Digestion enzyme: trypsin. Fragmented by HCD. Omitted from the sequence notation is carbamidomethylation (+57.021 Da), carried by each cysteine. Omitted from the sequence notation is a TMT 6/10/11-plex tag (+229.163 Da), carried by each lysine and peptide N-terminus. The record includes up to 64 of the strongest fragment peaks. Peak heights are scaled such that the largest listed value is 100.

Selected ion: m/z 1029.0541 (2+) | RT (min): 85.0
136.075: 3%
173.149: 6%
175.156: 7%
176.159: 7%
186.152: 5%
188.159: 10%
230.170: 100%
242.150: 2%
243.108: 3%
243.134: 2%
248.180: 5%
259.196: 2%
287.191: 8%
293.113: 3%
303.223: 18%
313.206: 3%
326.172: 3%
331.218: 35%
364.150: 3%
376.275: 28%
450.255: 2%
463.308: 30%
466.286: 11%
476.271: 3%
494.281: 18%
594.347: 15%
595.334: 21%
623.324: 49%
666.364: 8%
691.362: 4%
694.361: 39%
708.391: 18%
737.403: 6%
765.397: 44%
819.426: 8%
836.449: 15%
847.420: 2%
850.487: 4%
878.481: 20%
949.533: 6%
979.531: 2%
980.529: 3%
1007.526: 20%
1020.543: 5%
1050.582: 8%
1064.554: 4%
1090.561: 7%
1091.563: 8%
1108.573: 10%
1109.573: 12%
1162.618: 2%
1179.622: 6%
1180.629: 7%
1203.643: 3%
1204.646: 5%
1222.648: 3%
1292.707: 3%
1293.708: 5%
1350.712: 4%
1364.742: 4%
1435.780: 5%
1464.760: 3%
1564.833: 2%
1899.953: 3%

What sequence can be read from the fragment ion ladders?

Charge 2+ and m/z 1029.0541 put the neutral mass of the precursor at 2056.094 Da.

y ions read from the C-terminal end; the starting point is water plus a proton (19.018):
y1 376.275: +357.257 = K(+229.16)
y2 463.308: +87.033 = S
y3 594.347: +131.039 = M
y4 708.391: +114.044 = N
y5 836.449: +128.058 = Q
y6 949.533: +113.084 = L/I
y7 1050.582: +101.049 = T
y8 1179.622: +129.040 = E
y9 1292.707: +113.085 = L/I
From the last y ion to the whole peptide (MH+): 764.39 = a stretch of undetermined residues

b ladder as read from the N-terminus, with a proton (1.007) as the base:
b1 331.218: +330.211 = T with the terminal +229.16
b2 494.281: +163.063 = Y
b3 623.324: +129.043 = E
b4 694.361: +71.037 = A
b5 765.397: +71.036 = A
b6 878.481: +113.084 = L/I
b7 1007.526: +129.045 = E
b8 1108.573: +101.047 = T

The peptide matched here is TYEAALETIQNMSK; its mass is calculated as 2056.092 Da. The ladders do not distinguish L from I.

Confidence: near certain, 99%
Identified fragments: 376.275 [y1+], 463.308 [y2+], 594.347 [y3+], 708.391 [y4+], 836.449 [y5+], 949.533 [y6+], 1050.582 [y7+], 1179.622 [y8+], 1292.707 [y9+], 331.218 [b1+], 494.281 [b2+], 623.324 [b3+], 694.361 [b4+], 765.397 [b5+], 878.481 [b6+], 1007.526 [b7+], 1108.573 [b8+], 691.362 [y4-NH3+], 819.426 [y5-NH3+], 476.271 [b2-H2O+], 1090.561 [b8-H2O+], 1203.643 [b9-H2O+], 303.223 [a1+], 466.286 [a2+], 595.334 [a3+], 666.364 [a4+], 737.403 [a5+], 850.487 [a6+], 979.531 [a7+], 1020.543 [p-NH3++], 242.150 [internal IQ], 243.108 [internal QN], 243.134 [internal LE], 293.113 [internal YE], 364.150 [internal YEA], 136.075 [Imm-Y], 230.170 [tag ion], 1091.563 [b8-H2O+ 13C], 1109.573 [b8+ 13C], 1180.629 [y8+ 13C], 1204.646 [b9-H2O+ 13C]